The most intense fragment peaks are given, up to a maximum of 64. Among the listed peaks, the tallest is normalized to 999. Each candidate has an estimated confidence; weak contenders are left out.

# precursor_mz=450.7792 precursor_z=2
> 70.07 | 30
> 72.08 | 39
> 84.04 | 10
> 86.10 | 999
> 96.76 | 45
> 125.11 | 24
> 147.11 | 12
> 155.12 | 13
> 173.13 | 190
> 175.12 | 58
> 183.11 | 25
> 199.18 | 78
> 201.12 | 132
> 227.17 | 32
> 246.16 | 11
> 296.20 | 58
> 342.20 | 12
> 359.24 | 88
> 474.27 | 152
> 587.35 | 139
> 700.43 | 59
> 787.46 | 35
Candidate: LSLLDIAR - 99%
Mods: none | Monoisotopic mass: 899.5440 Da | Precursor mass error: -0.2 ppm | Bonds covered: 7 of 7 | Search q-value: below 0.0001 | Precursor neutral mass: 899.544 Da
Explained peaks:
> 70.07 | 30 = ?
> 72.08 | 39 = ?
> 84.04 | 10 = ?
> 86.10 | 999 = imm. L/I
> 96.76 | 45 = ?
> 125.11 | 24 = ?
> 147.11 | 12 = ?
> 155.12 | 13 = ?
> 173.13 | 190 = a2+
> 175.12 | 58 = y1+
> 183.11 | 25 = b2-H2O+
> 199.18 | 78 = internal LL-CO
> 201.12 | 132 = b2+
> 227.17 | 32 = internal LL
> 246.16 | 11 = y2+
> 296.20 | 58 = b3-H2O+
> 342.20 | 12 = y6-NH3++
> 359.24 | 88 = y3+
> 474.27 | 152 = y4+
> 587.35 | 139 = y5+
> 700.43 | 59 = y6+
> 787.46 | 35 = y7+

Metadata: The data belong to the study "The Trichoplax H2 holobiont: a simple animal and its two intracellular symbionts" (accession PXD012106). The material is from Trichoplax sp. H2. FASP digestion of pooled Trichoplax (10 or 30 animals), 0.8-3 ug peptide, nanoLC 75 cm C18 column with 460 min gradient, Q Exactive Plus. Conditions of this sample: material: whole animals. Proteolysis: trypsin. The peptide ions were fragmented by HCD.